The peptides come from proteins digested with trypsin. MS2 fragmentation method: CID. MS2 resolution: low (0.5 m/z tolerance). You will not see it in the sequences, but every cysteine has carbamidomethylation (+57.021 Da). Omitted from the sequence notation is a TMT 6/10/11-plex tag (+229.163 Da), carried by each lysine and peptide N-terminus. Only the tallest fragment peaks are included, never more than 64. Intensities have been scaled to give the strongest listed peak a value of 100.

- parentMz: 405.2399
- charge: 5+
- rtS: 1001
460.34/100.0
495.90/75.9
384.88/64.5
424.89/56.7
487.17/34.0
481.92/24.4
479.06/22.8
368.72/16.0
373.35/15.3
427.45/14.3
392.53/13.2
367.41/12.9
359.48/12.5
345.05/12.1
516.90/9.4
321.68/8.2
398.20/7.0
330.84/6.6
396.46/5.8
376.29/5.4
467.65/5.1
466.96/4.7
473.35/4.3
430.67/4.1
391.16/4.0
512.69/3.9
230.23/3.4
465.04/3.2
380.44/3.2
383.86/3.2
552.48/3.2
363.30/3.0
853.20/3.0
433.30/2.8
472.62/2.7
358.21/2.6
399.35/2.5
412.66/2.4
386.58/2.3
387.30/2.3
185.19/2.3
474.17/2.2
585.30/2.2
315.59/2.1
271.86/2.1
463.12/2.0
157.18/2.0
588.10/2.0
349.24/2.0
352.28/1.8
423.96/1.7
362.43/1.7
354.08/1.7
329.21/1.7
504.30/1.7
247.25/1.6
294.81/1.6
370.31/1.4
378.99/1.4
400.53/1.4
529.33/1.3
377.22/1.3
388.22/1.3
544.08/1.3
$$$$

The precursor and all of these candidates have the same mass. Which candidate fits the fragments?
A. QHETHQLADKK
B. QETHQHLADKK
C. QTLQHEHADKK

Select B (QETHQHLADKK).

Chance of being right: 0.99
Fragment annotation:
345.05	y5+++
367.41	y2++
368.72	b7+++
376.29	y1
377.22	y1 isotope
392.53	b8+++
424.89	y3++
427.45	b5++
460.34	y4++
479.06	y8+++
487.17	b2
495.90	b6++
516.90	y5++
552.48	b7++
585.30	y6++